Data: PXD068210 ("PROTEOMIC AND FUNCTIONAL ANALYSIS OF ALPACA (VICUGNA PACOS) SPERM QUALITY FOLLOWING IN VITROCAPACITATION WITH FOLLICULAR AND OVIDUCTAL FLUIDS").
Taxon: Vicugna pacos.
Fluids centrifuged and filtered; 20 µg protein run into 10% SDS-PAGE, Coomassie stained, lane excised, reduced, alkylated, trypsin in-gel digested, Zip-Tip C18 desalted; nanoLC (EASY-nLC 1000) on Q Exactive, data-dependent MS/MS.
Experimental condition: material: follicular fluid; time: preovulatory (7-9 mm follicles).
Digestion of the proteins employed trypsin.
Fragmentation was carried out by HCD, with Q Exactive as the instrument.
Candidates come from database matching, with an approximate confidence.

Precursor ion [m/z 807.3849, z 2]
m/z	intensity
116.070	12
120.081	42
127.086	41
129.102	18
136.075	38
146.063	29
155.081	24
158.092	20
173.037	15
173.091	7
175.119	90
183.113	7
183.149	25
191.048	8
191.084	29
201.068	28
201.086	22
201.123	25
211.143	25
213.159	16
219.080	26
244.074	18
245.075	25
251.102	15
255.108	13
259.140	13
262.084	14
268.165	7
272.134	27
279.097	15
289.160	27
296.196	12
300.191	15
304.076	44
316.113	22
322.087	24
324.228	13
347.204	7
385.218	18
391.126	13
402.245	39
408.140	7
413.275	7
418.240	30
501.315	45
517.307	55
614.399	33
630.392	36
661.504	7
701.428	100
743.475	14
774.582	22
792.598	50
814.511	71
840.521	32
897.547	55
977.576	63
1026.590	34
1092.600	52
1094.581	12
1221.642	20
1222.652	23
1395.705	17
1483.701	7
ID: MSCAEDYLSLVLNR [99%]
PTMs: none | Chemical formula: C68H112N18O23S2 | Calculated mass: 1612.7589 Da | Precursor error: -2.3 ppm | Bond coverage: 12 of 13
What each peak is:
116.070	12	unassigned
120.081	42	unassigned
127.086	41	unassigned
129.102	18	unassigned
136.075	38	imm(Y)
146.063	29	unassigned
155.081	24	unassigned
158.092	20	y1-NH3
173.037	15	internal-SC-H2O
173.091	7	internal-AE-CO
175.119	90	y1
183.113	7	internal-LS-H2O
183.149	25	unassigned
191.048	8	internal-SC
191.084	29	a2
201.068	28	b2-H2O
201.086	22	internal-AE
201.123	25	internal-LS
211.143	25	unassigned
213.159	16	internal-LV
219.080	26	b2
244.074	18	internal-SCA-H2O
245.075	25	internal-ED
251.102	15	internal-DY-CO
255.108	13	unassigned
259.140	13	unassigned
262.084	14	internal-SCA
268.165	7	unassigned
272.134	27	y2-NH3
279.097	15	internal-DY
289.160	27	y2
296.196	12	unassigned
300.191	15	internal-SLV
304.076	44	b3-H2O
316.113	22	internal-AED
322.087	24	b3
324.228	13	unassigned
347.204	7	unassigned
385.218	18	y3-NH3
391.126	13	internal-SCAE
402.245	39	y3
408.140	7	internal-EDY
413.275	7	internal-LSLV
418.240	30	unassigned
501.315	45	y4
517.307	55	unassigned
614.399	33	y5
630.392	36	unassigned
661.504	7	unassigned
701.428	100	y6
743.475	14	unassigned
774.582	22	unassigned
792.598	50	unassigned
814.511	71	y7
840.521	32	unassigned
897.547	55	unassigned
977.576	63	y8
1026.590	34	unassigned
1092.600	52	y9
1094.581	12	unassigned
1221.642	20	y10
1222.652	23	y10 isotope
1395.705	17	unassigned
1483.701	7	unassigned